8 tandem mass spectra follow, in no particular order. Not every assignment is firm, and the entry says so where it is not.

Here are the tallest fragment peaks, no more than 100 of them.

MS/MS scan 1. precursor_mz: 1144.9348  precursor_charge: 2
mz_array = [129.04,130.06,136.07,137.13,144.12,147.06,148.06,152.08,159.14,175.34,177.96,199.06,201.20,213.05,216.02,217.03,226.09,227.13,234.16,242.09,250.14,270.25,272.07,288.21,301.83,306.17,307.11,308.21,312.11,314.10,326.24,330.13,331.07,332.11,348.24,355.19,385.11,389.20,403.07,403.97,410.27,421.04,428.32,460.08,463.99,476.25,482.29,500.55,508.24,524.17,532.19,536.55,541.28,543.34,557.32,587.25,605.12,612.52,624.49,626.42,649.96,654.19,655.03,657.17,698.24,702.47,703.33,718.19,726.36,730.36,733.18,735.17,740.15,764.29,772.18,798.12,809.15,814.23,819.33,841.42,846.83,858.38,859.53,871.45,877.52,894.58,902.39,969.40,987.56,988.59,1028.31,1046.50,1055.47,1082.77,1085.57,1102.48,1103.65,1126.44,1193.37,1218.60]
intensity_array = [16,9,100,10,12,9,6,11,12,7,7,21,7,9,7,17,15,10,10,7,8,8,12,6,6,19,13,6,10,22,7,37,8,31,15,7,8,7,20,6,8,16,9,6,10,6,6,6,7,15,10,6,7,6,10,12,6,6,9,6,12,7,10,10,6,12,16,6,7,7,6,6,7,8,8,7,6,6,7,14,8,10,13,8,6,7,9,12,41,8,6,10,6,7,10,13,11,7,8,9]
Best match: no peptide assigned
Observed mass: 2287.855 Da

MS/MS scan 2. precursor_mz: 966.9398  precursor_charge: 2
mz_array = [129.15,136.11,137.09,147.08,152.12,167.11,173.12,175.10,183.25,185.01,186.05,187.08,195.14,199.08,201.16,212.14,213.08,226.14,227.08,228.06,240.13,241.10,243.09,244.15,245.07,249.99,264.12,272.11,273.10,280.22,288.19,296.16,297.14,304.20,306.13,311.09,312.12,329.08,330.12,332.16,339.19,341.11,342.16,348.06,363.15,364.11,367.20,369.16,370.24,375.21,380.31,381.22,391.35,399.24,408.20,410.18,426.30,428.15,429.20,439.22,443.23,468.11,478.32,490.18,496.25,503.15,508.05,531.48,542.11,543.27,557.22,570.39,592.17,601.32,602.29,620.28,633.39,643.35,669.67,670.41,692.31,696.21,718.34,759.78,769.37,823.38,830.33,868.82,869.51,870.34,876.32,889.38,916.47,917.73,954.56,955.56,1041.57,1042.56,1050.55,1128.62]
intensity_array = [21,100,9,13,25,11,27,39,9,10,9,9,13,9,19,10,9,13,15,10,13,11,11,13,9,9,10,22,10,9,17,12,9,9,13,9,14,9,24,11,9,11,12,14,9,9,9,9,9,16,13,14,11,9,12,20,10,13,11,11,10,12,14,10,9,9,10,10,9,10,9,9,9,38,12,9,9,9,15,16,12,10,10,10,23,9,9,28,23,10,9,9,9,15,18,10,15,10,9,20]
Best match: SLES(+79.97)PLSSGKVS(+79.97)PESIR - 85% or SLESPLS(+79.97)SGKVS(+79.97)PESIR - 5%
Localization is not certain.
Error: +0.4 ppm
Bonds covered: 7 of 16
Species: Mus musculus
Observed mass: 1931.865 Da
Residues whose order the peaks leave open: S1-L2, S4-S7, S8-S12, P13-E14
Fragment ions, assuming the first:
173.12  a2
175.10  y1
201.16  b2
288.19  y2
312.12  b3-H2O
330.12  b3
375.21  y3
399.24  b4-H3PO4
496.25  b5-H3PO4
570.39  y10++
601.32  y5
602.29  y5 M+1
769.37  y7-H3PO4
954.56  y9-H3PO4
955.56  y9-H3PO4 M+1
1041.57  y10-H3PO4
1042.56  y10-H3PO4 M+1
1128.62  y11-H3PO4

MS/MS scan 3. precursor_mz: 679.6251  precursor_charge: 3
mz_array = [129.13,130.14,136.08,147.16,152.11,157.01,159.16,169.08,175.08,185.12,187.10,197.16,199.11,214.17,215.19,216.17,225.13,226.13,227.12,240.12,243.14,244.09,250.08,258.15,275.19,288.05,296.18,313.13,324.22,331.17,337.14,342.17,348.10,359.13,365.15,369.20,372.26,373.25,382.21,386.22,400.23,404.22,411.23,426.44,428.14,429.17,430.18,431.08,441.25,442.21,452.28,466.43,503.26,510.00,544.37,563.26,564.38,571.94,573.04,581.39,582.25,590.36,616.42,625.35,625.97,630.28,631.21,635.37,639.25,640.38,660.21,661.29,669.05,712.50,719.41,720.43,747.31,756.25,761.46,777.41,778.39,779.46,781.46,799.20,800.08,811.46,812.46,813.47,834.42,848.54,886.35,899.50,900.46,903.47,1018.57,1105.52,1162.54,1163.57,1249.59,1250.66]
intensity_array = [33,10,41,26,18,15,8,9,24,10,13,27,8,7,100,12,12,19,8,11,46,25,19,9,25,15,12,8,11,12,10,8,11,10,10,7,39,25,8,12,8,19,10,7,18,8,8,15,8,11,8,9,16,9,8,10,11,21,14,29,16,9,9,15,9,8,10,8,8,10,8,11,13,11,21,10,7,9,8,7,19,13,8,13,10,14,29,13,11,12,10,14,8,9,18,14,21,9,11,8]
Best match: ELVSSSSSGSDS(+79.97)DSEVEKK - 90% or ELVSSSSSGSDSDS(+79.97)EVEKK - 5%
Localization is not certain.
Error: +3.1 ppm
Bonds covered: 9 of 18
Species: Mus musculus
Observed mass: 2035.853 Da
Residues whose order the peaks leave open: E1-L2, G9-D13, S14-E15
Fragment ions, assuming the first:
129.13  y1-H2O
147.16  y1
215.19  a2
225.13  b2-H2O
243.14  b2
258.15  y2-NH3
275.19  y2
324.22  b3-H2O
342.17  b3
386.22  y3-H2O
404.22  y3
411.23  b4-H2O
503.26  y4
660.21  b13++
712.50  y14-H3PO4++
719.41  y6
720.43  y6 M+1
761.46  y14++
777.41  b8
834.42  y7 or b9
848.54  y16++
903.47  y8-H3PO4
1105.52  y10-H3PO4 or b12-H3PO4
1162.54  y11-H3PO4
1163.57  y11-H3PO4 M+1
1249.59  y12-H3PO4
1250.66  y12-H3PO4 M+1

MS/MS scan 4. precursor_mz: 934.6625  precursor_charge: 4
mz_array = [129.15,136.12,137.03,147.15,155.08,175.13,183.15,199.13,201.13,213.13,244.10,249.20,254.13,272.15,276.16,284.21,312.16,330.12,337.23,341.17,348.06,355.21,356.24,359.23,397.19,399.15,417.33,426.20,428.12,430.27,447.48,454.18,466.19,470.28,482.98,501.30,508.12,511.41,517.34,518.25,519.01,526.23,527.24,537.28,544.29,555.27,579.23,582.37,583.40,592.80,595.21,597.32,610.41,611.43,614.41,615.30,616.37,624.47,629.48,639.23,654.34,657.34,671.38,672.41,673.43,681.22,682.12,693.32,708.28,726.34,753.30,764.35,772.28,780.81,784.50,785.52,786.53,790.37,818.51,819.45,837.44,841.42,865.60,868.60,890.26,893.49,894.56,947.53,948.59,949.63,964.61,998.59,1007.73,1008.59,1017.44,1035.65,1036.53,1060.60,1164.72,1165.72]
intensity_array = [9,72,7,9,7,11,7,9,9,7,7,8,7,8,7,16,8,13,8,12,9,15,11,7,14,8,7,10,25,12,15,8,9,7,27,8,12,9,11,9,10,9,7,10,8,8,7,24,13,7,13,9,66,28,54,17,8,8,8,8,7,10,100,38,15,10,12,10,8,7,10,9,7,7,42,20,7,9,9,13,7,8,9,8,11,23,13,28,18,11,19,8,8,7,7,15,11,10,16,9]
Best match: RPGTVVPGEAAET(+79.97)DSELS(+79.97)ASSSEEELYLGPSGPTR - 10% or RPGTVVPGEAAET(+79.97)DSELSAS(+79.97)SSEEELYLGPSGPTR - 10% or RPGTVVPGEAAET(+79.97)DSELSASSS(+79.97)EEELYLGPSGPTR - 10% or RPGTVVPGEAAET(+79.97)DSELSASS(+79.97)SEEELYLGPSGPTR - 10%
Localization is not certain.
Observed mass: 3734.621 Da
Fragment ions, assuming the first:
129.15  a1
136.12  imm. Y
175.13  y1
254.13  b2
276.16  y2
430.27  y4
447.48  b9++
482.98  b10++
511.41  b5
517.34  y5
597.32  y6-NH3
610.41  b6
611.43  b6 M+1
614.41  y6
615.30  y6 M+1
624.47  b13-H3PO4++
654.34  y7-NH3
671.38  y7
672.41  y7 M+1
682.12  b14-H3PO4++
784.50  y8
785.52  y8 M+1
865.60  a9
893.49  b9
894.56  b9 M+1
947.53  y9
948.59  y9 M+1
964.61  b10
1035.65  b11
1036.53  b11 M+1
1060.60  y10
1164.72  b12
1165.72  b12 M+1

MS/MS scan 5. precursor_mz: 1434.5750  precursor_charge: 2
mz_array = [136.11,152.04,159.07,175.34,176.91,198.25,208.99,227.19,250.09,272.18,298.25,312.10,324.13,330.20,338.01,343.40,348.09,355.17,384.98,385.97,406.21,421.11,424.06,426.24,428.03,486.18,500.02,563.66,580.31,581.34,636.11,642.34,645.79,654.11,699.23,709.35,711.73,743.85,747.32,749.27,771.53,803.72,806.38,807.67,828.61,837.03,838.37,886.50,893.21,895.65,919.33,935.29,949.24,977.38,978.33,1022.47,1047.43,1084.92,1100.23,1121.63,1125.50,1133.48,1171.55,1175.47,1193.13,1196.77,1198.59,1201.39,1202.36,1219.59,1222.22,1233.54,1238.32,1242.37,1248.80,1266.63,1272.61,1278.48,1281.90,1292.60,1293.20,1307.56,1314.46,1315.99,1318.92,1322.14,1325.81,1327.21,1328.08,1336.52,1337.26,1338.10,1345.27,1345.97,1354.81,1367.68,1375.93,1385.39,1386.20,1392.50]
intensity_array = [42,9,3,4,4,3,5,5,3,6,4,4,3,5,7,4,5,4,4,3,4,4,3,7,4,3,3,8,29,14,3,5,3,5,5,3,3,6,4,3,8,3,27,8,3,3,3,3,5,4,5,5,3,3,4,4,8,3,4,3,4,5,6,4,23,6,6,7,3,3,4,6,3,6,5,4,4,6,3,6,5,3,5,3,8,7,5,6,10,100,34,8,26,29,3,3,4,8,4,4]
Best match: no confident match
Observed mass: 2867.135 Da

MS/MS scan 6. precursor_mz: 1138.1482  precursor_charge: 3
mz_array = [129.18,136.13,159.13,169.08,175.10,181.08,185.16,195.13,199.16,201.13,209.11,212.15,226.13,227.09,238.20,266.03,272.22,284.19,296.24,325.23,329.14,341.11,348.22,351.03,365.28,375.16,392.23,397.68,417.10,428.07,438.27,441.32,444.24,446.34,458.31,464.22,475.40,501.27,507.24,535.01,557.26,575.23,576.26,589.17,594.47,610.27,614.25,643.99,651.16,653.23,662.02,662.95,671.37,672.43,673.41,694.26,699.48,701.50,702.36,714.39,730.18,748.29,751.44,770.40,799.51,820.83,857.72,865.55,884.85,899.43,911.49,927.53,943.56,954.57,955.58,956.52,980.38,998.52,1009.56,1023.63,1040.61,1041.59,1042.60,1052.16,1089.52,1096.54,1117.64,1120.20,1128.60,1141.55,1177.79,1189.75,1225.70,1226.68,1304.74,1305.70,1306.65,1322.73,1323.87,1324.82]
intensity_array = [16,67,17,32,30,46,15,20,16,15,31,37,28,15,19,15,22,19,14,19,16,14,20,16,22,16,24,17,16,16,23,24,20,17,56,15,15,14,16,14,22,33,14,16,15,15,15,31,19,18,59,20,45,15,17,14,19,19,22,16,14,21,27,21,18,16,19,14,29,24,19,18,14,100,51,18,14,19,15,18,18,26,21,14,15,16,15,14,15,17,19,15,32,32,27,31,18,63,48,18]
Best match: none found
Observed mass: 3411.423 Da

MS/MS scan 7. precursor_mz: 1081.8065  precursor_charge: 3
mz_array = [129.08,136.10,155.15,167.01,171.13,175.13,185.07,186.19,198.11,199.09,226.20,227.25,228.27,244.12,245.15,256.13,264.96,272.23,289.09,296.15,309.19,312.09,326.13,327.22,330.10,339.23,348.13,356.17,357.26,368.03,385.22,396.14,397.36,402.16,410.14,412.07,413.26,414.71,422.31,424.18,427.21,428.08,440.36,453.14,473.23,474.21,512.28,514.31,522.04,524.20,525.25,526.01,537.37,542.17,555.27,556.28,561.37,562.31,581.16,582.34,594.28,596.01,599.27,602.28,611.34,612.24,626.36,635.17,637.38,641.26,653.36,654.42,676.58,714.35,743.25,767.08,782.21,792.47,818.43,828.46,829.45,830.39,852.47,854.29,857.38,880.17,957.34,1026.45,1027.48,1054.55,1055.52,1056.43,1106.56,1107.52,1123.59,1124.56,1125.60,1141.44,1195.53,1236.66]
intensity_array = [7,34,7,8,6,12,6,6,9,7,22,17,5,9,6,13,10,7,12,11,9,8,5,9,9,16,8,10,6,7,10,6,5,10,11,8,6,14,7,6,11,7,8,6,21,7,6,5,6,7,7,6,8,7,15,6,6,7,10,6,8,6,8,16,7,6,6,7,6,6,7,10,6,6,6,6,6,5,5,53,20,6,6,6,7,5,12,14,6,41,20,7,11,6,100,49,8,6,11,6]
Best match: ATTPQLTDVSEDLDQQS(+79.97)LPS(+79.97)EPEEALNR - 40% or ATT(+79.97)PQLTDVSEDLDQQSLPS(+79.97)EPEEALNR - 20% or ATTPQLTDVS(+79.97)EDLDQQSLPS(+79.97)EPEEALNR - 10% or AT(+79.97)TPQLTDVSEDLDQQSLPS(+79.97)EPEEALNR - 5%
Localization is not certain.
Observed mass: 3242.398 Da
Fragment ions, assuming the first:
175.13  y1
256.13  b3-H2O
289.09  y2
385.22  y3-NH3
402.16  y3
414.71  y7++ or b8++
473.23  y4
474.21  y4 M+1
562.31  y10-H3PO4++
594.28  b6-H2O
602.28  y5
828.46  y7 or b8
957.34  y8
1026.45  y9-H3PO4
1027.48  y9-H3PO4 M+1
1106.56  y18-H2O++ or y9-H2O
1123.59  y10-H3PO4
1124.56  y10-H3PO4 M+1
1236.66  y11-H3PO4

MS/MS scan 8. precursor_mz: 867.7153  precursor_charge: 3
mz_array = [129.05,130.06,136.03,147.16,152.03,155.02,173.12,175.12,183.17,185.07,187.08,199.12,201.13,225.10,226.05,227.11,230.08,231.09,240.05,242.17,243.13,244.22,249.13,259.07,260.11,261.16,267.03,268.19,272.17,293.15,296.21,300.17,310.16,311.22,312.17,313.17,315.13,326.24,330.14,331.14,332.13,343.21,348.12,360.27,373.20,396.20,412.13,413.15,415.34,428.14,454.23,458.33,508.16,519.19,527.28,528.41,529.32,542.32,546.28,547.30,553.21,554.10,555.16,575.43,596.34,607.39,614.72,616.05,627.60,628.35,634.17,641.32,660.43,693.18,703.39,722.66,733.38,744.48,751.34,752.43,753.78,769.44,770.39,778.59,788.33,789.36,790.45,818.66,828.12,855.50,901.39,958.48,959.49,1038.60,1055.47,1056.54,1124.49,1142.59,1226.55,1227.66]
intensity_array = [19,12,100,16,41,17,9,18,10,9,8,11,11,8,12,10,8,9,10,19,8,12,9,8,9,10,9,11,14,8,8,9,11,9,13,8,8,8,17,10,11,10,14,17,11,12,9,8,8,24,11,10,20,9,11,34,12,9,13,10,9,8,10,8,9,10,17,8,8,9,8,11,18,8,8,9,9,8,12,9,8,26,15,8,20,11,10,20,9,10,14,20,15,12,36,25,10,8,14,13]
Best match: unknown
Observed mass: 2600.124 Da

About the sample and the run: Organism(s): Mus musculus. Measurements were performed with Orbitrap Fusion Lumos as the instrument. Fragment masses are of low resolution, good to about 0.5 m/z.